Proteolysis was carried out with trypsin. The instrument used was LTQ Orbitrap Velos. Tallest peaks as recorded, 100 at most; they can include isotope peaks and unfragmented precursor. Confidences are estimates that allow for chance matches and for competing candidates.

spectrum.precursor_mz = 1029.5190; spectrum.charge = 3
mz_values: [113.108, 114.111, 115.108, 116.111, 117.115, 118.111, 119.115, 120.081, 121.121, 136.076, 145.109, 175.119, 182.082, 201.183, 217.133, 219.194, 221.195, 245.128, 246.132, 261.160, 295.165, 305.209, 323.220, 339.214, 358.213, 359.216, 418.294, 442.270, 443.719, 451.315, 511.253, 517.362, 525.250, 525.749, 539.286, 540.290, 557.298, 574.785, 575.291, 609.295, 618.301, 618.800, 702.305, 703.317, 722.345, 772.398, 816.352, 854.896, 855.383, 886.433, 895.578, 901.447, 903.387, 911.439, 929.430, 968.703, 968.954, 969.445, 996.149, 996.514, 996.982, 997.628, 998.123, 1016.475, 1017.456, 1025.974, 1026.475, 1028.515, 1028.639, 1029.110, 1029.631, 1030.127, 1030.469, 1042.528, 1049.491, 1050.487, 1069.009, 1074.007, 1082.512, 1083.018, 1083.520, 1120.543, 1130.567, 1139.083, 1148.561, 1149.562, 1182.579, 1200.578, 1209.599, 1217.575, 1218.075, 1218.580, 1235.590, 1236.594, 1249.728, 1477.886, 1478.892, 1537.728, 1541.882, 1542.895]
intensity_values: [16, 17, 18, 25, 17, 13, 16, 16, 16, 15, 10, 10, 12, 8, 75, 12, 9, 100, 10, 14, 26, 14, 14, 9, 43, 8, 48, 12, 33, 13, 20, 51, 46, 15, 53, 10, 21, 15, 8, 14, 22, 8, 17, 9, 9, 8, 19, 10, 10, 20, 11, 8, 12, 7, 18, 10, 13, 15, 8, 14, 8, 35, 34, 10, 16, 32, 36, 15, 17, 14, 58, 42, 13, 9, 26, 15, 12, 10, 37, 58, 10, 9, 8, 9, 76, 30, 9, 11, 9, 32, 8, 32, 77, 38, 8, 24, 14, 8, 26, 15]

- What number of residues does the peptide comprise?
  Residue count: 25.

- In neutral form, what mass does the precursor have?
  3085.535 Da [(m/z − 1.00728) × 3].

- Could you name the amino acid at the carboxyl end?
  Tyrosine, i.e. Y.

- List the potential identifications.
  [+304.2054]-HDSQNYVSPGFDGLDNLITGLPFLY, high

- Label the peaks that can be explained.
  113.108 is reporter ion; 114.111 is reporter ion; 115.108 is reporter ion; 116.111 is reporter ion; 117.115 is reporter ion; 118.111 is reporter ion; 119.115 is reporter ion; 121.121 is reporter ion; 136.076 is Imm-Y; 182.082 is y1; 217.133 is int PF-CO; 245.128 is int PF; 246.132 is int PF isotope; 261.160 is int FL; 295.165 is y2; 358.213 is int LPF; 359.216 is int LPF isotope; 442.270 is b1; 443.719 is b5^2+; 525.250 is b6^2+; 525.749 is b6^2+ isotope; 539.286 is y4; 540.290 is y4 isotope; 557.298 is b2; 574.785 is b7^2+; 575.291 is b7^2+ isotope; 609.295 is b8-H2O^2+; 618.301 is b8^2+; 618.800 is b8^2+ isotope; 854.896 is b13^2+; 886.433 is b5; 911.439 is b14^2+; 968.954 is b15^2+; 1017.456 is b16-NH3^2+; 1025.974 is b16^2+; 1026.475 is b16^2+ isotope; 1049.491 is b6; 1050.487 is b6 isotope; 1082.512 is b17^2+; 1083.018 is b17^2+ isotope; 1083.520 is b17^2+ 2nd isotope; 1148.561 is b7; 1149.562 is b7 isotope; 1217.575 is b8-H2O; 1218.580 is b8-NH3; 1235.590 is b8; 1236.594 is b8 isotope

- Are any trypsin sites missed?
  No missed cleavages.

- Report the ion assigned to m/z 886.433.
  It is b5 at m/z 886.433: the first 5 residues (HDSQN), charge 1+.